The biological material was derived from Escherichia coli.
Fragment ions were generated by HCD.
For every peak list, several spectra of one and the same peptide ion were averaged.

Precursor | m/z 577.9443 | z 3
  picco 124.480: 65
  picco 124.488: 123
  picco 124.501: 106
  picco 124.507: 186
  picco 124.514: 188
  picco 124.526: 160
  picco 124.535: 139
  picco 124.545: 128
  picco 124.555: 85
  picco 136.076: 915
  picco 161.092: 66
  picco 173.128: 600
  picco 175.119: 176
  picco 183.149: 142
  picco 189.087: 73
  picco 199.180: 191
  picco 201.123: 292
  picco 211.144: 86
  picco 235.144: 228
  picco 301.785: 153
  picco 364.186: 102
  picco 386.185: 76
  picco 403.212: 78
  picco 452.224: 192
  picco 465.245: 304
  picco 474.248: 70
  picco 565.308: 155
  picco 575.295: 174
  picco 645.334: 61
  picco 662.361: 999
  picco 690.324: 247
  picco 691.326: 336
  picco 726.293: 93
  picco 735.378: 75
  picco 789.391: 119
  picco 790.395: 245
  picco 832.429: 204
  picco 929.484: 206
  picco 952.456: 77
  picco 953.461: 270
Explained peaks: 175.119 is y1 +R | 452.224 is y3 +YN | 565.308 is y4 +L | 662.361 is y5 +P | 189.087 is b2 +TS | 726.293 is b7 | 645.334 is y5-NH3 | 161.092 is a2 | 136.076 is immonium Y
Best candidate: TSGTTYDASSVPLYNR (confidence 90%)
Modified residues: none; Chemical formula: C74H114N20O28; Matched intensity: 33%; Bond coverage: 6 of 15; Species: Escherichia coli